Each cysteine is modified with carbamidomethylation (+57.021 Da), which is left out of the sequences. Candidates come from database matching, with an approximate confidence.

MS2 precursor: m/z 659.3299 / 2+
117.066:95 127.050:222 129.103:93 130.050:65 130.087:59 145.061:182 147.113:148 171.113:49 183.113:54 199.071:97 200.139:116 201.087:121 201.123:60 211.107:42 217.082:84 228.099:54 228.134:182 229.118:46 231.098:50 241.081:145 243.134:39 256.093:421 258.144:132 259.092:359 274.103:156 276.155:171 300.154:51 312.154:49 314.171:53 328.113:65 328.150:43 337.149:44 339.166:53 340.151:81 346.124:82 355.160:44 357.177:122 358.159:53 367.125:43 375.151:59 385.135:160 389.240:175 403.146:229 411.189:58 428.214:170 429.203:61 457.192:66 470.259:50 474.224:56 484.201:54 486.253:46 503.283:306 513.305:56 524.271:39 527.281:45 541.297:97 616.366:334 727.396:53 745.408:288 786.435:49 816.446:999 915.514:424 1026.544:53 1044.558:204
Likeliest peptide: GSEEVAEINIEK (confidence 0.99)
Mods: none | Formula: C55H92N14O23 | Cleavages seen: 10 of 11 | Observed mass: 1316.645 Da
Labelled peaks: [(147.113, "y1"), (276.155, "y2"), (389.240, "y3"), (503.283, "y4"), (616.366, "y5"), (745.408, "y6"), (816.446, "y7"), (915.514, "y8"), (1044.558, "y9"), (145.061, "b2"), (274.103, "b3"), (403.146, "b4"), (129.103, "y1-H2O"), (130.087, "y1-NH3"), (258.144, "y2-H2O"), (486.253, "y4-NH3"), (727.396, "y6-H2O"), (1026.544, "y9-H2O"), (127.050, "b2-H2O"), (256.093, "b3-H2O"), (385.135, "b4-H2O"), (484.201, "b5-H2O"), (117.066, "a2"), (375.151, "a4"), (171.113, "int VA"), (199.071, "int SE-H2O"), (200.139, "int IN-CO"), (201.087, "int AE"), (201.123, "int EV-CO"), (211.107, "int EV-H2O"), (217.082, "int SE"), (228.134, "int IN"), (229.118, "int EV"), (231.098, "int EE-CO"), (241.081, "int EE-H2O"), (243.134, "int EI"), (259.092, "int EE"), (300.154, "int EVA"), (314.171, "int AEI"), (328.113, "int SEE-H2O"), (339.166, "int EIN-H2O"), (340.151, "int EEV-H2O"), (346.124, "int SEE"), (357.177, "int EIN"), (358.159, "int EEV"), (428.214, "int AEIN"), (470.259, "int EINI")]

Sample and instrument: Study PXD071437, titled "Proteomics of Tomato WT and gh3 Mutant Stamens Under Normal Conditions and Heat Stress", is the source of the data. The sample was sourced from Solanum lycopersicum. Sample conditions: strain: Micro-Tom; material: stamens from 10 mm floral buds. Digestion was done with trypsin. Mass spectrometer: Q Exactive.